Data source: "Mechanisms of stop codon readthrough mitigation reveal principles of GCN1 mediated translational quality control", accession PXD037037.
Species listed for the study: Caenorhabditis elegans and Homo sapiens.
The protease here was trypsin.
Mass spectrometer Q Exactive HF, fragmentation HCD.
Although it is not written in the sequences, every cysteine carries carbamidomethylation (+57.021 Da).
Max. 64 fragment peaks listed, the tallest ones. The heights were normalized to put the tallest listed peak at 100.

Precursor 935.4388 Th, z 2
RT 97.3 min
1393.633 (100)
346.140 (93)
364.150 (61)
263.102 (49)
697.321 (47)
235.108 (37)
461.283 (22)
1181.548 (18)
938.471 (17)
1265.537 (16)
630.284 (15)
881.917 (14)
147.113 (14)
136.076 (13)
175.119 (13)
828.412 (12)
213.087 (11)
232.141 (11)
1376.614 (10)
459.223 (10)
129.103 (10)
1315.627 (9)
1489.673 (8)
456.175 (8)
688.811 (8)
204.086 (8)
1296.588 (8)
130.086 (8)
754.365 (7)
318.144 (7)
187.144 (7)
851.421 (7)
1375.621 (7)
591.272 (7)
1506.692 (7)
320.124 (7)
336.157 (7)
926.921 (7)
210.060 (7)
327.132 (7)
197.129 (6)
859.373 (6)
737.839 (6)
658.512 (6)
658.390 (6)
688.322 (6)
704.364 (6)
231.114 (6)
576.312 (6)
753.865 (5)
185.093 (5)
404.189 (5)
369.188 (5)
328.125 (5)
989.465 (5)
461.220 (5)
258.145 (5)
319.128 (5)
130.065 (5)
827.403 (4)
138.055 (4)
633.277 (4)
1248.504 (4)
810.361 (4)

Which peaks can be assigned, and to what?
147.113 is y1 +K, 461.283 is y4 +TGR, 576.312 is y5 +D, 704.364 is y6 +Q, 851.421 is y7 +F, 938.471 is y8 +S, 1181.548 is y10 +NE, 591.272 is y10 2+, 1296.588 is y11 +D, 1393.633 is y12 +P, 697.321 is y12 2+, 1506.692 is y13 +L, 753.865 is y13 2+, 263.102 is b2 +DF, 364.150 is b3 +T, 129.103 is y1-H2O, 130.086 is y1-NH3, 461.220 is y8-NH3 2+, 1375.621 is y12-H2O, 1376.614 is y12-NH3, 688.322 is y12-H2O 2+, 688.811 is y12-NH3 2+, 1489.673 is y13-NH3, 346.140 is b3-H2O, 459.223 is b4-H2O, 235.108 is a2, 336.157 is a3, 926.921 is p-NH3 2+, 185.093 is internal PD-CO, 213.087 is internal PD, 327.132 is internal PDN, 456.175 is internal PDNE, 754.365 is y13 2+ 13C

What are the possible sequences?
DFTLPDNESFQDTGRK
Certainty: 99%

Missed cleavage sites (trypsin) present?
The peptide has 1, after R15.

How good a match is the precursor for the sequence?
Calculated m/z 935.4343 implies an error of +4.8 ppm.

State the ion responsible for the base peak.
For m/z 1393.633, the assignment is y12: the last 12 residues (PDNESFQDTGRK), charge 1+.

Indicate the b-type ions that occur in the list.
b2 and b3.